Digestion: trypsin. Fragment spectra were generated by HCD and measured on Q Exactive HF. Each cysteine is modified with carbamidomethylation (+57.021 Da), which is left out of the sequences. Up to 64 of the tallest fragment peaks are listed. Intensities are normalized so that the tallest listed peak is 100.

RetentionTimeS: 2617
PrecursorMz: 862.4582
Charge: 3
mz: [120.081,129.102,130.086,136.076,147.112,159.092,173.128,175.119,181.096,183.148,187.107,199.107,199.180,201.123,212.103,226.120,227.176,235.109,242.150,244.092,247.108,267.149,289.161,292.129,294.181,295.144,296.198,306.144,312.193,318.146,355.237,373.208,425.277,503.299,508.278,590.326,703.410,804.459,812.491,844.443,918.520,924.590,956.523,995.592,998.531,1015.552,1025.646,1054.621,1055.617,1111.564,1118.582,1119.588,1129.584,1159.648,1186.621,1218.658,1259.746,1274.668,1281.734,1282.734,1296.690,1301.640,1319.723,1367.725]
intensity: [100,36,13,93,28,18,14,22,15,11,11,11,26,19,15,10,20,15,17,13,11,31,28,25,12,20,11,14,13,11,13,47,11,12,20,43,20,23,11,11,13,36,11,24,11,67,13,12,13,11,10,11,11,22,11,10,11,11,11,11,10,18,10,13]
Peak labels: 136.076 = immonium Y, 175.119 = y1, 199.180 = a2, 227.176 = b2, 289.161 = y3, 294.181 = internal PTI-H2O, 312.193 = internal PTI, 355.237 = b3, 425.277 = internal PTIL, 503.299 = y5, 508.278 = y10++, 590.326 = y6, 703.410 = y7, 804.459 = y8, 998.531 = y10-NH3, 1015.552 = y10, 1129.584 = y11, 1186.621 = y12, 1301.640 = y13
Match: LLQPTILYVDQN(deam)GNPNTLSTIGGR
Estimated probability: 0.90
Modified residues: deamidation on N12; Elemental formula: C113H185N31O38; Precursor error: +1.2 ppm; Backbone bonds with an ion: 12 of 23; Residues the ladder does not order: P4-Q11, P15-N16, T20-I21